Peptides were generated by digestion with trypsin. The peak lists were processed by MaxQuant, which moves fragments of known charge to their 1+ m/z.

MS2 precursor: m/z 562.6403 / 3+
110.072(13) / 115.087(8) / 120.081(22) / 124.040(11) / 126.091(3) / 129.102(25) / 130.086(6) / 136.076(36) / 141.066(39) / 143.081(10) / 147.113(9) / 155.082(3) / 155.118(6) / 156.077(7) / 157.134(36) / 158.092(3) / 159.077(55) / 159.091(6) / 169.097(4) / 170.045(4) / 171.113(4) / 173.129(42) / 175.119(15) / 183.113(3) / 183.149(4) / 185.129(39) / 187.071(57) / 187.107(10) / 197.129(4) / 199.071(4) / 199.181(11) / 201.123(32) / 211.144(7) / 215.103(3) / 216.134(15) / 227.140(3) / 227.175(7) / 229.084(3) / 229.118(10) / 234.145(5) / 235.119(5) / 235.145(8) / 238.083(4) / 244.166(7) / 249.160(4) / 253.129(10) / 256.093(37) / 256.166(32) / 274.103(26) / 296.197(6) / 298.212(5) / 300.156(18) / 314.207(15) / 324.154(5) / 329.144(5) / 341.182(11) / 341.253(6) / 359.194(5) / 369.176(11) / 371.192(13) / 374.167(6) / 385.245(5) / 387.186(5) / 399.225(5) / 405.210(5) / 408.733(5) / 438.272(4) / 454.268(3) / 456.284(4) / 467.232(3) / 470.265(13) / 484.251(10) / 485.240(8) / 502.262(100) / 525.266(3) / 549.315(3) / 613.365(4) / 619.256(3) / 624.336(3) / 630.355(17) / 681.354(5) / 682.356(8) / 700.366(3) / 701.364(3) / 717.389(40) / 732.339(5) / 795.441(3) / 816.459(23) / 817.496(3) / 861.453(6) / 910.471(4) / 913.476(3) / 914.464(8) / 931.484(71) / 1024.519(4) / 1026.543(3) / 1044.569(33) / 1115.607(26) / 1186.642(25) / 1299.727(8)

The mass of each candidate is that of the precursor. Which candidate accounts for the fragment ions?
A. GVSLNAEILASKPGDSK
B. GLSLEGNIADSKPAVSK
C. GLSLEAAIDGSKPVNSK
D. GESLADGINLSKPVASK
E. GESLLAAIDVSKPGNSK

The answer is GESLLAAIDVSKPGNSK, option E.

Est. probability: 99%
Fragment assignments: 115.087 int AA-CO; 129.102 y1-H2O; 130.086 y1-NH3; 143.081 int AA; 147.113 y1; 155.082 int PG; 157.134 int LA-CO; 159.077 a2; 169.097 int VS-H2O; 173.129 int SL-CO; 183.113 int SL-H2O; 185.129 int LA; 187.071 b2; 187.107 int VS; 199.181 int LL-CO; 201.123 int SL; 215.103 int DV; 216.134 y2-H2O; 227.175 int LL; 229.118 int ID; 234.145 y2; 256.093 b3-H2O; 256.166 int LAA; 274.103 b3; 296.197 int SLL-H2O; 298.212 int LLA; 300.156 int AID; 314.207 int SLL; 359.194 y7++; 369.176 b4-H2O; 371.192 int AAID; 385.245 int SLLA; 387.186 b4; 399.225 int AIDV; 405.210 y4; 408.733 y8++; 484.251 y5-H2O; 485.240 y5-NH3; 502.262 y5; 624.336 b7-H2O; 630.355 y6; 700.366 y7-NH3; 717.389 y7; 816.459 y8; 913.476 y9-H2O; 914.464 y9-NH3; 931.484 y9; 1044.569 y10; 1115.607 y11; 1186.642 y12; 1299.727 y13